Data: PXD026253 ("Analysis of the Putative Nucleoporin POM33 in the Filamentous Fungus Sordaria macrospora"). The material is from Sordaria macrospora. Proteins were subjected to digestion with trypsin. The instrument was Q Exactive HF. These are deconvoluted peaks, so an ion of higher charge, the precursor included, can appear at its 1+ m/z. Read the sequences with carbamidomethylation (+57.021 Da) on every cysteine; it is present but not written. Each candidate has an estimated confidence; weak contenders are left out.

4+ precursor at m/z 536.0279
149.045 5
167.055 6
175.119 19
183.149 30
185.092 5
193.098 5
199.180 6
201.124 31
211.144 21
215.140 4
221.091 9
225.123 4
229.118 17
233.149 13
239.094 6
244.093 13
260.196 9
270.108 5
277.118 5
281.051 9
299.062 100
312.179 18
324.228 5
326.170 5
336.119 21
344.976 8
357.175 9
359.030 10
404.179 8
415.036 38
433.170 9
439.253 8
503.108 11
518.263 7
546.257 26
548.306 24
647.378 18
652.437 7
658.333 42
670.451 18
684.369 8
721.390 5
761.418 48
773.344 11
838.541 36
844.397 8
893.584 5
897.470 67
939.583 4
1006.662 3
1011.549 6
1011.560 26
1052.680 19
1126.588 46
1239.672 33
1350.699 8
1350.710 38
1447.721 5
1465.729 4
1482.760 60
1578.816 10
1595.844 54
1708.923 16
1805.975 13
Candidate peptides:
1. YGDPLLDQLDIHNVVHHR	almost certain, 99%
Mods: none | Monoisotopic mass: 2140.0814 Da | Precursor mass error: +0.5 ppm | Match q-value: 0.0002 | Source protein: FCP1 homology domain-containing protein (SMACR_04646, A0A8S8ZE86) | Protein's organism: Sordaria macrospora | Neutral mass: 2140.082 Da | Residues whose order the peaks leave open: Y1-G2, I11-H12
Peaks accounted for: 175.119 (y1), 183.149 (internal PL-28), 193.098 (a2), 201.124 (internal LD-28), 211.144 (internal PL), 221.091 (b2), 225.123 (y3(2+)), 229.118 (internal LD), 244.093 (internal DQ), 270.108 (internal GDP), 312.179 (y2), 324.228 (internal PLL), 326.170 (internal DPL), 336.119 (b3), 357.175 (internal LDQ), 433.170 (b4), 439.253 (internal DPLL), 518.263 (a5), 546.257 (b5), 548.306 (y4), 647.378 (y5), 684.369 (y11(2+)), 761.418 (y6), 1011.560 (y8), 1126.588 (y9), 1239.672 (y10), 1350.699 (y11-17), 1465.729 (y12-17), 1482.760 (y12), 1578.816 (y13-17), 1595.844 (y13), 1708.923 (y14), 1805.975 (y15)